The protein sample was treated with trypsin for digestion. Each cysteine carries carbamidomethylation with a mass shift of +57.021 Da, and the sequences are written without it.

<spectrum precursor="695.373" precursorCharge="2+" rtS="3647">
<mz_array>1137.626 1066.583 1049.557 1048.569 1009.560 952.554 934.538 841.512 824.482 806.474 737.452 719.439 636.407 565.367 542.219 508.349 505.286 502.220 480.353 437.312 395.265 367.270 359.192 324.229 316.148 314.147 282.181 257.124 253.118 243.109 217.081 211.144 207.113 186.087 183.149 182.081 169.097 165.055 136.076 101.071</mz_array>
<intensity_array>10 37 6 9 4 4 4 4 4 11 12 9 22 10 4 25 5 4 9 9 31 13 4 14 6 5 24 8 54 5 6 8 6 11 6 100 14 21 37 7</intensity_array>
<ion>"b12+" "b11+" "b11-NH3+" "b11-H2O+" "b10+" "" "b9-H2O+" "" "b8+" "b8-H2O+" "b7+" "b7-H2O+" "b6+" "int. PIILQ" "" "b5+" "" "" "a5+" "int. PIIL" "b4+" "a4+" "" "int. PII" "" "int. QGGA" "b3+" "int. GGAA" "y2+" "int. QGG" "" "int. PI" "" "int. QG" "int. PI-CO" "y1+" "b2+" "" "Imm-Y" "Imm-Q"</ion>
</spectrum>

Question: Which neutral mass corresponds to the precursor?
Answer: Result 1388.731 Da; calc: (m/z − 1.00728) × 2.

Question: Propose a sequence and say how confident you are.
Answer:
1) APIILQTSQGGAAY, high

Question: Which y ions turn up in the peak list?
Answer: y1 and y2.

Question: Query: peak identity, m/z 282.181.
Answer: m/z 282.181 is b3+: the first 3 residues (API), charge 1+.

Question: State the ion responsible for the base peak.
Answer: The peak at m/z 182.081 is assigned to y1+, which represents the last residue (Y), charge 1+.

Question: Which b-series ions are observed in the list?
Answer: b2, b3, b4, b5, b6, b7, b8, b10, b11 and b12.